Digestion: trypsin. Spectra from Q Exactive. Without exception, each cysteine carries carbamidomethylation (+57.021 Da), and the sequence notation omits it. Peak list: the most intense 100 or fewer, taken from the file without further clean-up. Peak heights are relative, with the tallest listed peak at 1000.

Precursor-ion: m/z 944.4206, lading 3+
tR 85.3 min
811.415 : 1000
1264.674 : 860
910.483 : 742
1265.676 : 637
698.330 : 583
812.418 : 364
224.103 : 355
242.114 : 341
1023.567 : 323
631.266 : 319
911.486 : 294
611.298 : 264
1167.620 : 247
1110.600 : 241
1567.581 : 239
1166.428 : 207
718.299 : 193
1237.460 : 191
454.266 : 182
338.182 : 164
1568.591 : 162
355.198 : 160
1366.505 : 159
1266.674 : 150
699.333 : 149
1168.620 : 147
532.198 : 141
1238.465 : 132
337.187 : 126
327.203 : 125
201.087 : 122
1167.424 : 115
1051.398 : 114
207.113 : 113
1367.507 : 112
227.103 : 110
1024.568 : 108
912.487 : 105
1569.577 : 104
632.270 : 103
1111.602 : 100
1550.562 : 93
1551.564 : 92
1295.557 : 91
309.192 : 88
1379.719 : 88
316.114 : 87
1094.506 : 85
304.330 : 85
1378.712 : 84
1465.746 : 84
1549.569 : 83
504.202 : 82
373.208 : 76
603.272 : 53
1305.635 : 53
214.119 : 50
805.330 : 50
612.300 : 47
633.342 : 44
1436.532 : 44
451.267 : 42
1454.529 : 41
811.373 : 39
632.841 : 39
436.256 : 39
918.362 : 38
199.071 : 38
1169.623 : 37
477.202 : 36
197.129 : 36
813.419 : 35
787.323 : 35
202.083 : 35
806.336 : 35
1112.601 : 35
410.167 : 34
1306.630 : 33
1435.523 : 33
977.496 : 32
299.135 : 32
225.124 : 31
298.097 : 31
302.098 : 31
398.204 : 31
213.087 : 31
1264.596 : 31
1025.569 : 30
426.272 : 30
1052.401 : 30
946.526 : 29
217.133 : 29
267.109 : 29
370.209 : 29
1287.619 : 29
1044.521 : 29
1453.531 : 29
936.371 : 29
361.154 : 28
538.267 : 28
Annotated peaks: 338.182 [y2] | 451.267 [y3] | 611.298 [y4] | 698.330 [y5] | 811.415 [y6] | 910.483 [y7] | 1023.567 [y8] | 1110.600 [y9] | 1167.620 [y10] | 1264.674 [y11] | 632.841 [y11++] | 1378.712 [y12] | 1465.746 [y13] | 532.198 [b4] | 631.266 [b5] | 718.299 [b6] | 805.330 [b7] | 936.371 [b8] | 1051.398 [b9] | 1166.428 [b10] | 1237.460 [b11] | 1366.505 [b12] | 1453.531 [b13] | 1567.581 [b14] | 787.323 [b7-H2O] | 918.362 [b8-H2O] | 1435.523 [b13-H2O] | 1549.569 [b14-H2O] | 1550.562 [b14-NH3] | 207.113 [a2] | 504.202 [a4] | 603.272 [a5] | 201.087 [int(AE)] | 202.083 [int(SN)] | 224.103 [int(PGS-H2O)] | 242.114 [int(PGS)] | 298.097 [int(CH)] | 299.135 [int(SNP)] | 302.098 [int(DDA)] | 316.114 [int(DAE)] | 355.198 [int(PGSL)] | 361.154 [int(LSC)] | 454.266 [int(PGSLV)] | 612.300 [y4 iso1] | 632.270 [b5 iso1] | 633.342 [y11++ iso1] | 699.333 [y5 iso1] | 806.336 [b7 iso1] | 812.418 [y6 iso1] | 813.419 [y6 iso2] | 911.486 [y7 iso1] | 912.487 [y7 iso2] | 1024.568 [y8 iso1] | 1025.569 [y8 iso2] | 1052.401 [b9 iso1] | 1111.602 [y9 iso1] | 1112.601 [y9 iso2] | 1167.424 [b10 iso1] | 1168.620 [y10 iso1] | 1169.623 [y10 iso2] | 1238.465 [b11 iso1] | 1265.676 [y11 iso1] | 1266.674 [y11 iso2] | 1367.507 [b12 iso1] | 1379.719 [y12 iso1] | 1436.532 [b13-H2O iso1] | 1454.529 [b13 iso1] | 1551.564 [b14-NH3 iso1] | 1568.591 [b14 iso1]
Peptide candidates:
* SFCHVSSMDDAESNPGSLVLSCLYR, 99%
Precursor error: +1.4 ppm; Share of listed intensity explained: 88%